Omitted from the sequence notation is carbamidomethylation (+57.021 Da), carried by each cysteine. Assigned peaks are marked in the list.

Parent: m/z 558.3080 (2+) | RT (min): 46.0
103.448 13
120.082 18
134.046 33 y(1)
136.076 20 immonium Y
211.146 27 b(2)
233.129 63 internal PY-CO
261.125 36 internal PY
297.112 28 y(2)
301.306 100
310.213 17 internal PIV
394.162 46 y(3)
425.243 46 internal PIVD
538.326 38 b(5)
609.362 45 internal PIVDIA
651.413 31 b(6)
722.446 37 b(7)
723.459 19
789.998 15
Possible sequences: {"LPIVDIAPYD": "almost certain, 99%"}
Calculated monoisotopic mass: 1114.5910 Da
Precursor mass error: +9.3 ppm
Share of listed intensity explained: 74%
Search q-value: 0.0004
Protein match: Collagen alpha-1(III) chain (COL3A1, P02461)
Residues: 1439-1448
Protein's organism: Homo sapiens
Neutral mass: 1114.601 Da

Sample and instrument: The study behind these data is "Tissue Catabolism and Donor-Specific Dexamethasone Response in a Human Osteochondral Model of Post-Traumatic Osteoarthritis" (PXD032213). In terms of species, the sample is from Homo sapiens. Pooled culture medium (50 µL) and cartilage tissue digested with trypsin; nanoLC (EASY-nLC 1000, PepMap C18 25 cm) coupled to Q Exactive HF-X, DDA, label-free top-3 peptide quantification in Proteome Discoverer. Sample conditions: material: explant culture medium; clinical group: normal (Collins grade 0-1); treatment: mechanical injury + TNF-alpha/IL-6/sIL-6R; dose: 60% strain impact; 25 ng/mL TNF-alpha + 50 ng/mL IL-6 + 250 ng/mL sIL-6R; time: pooled medium days 3-21; medium: low-glucose phenol red-free DMEM. Digestion was done with trypsin. Spectra were acquired by HCD fragmentation; the instrument was Q Exactive HF-X.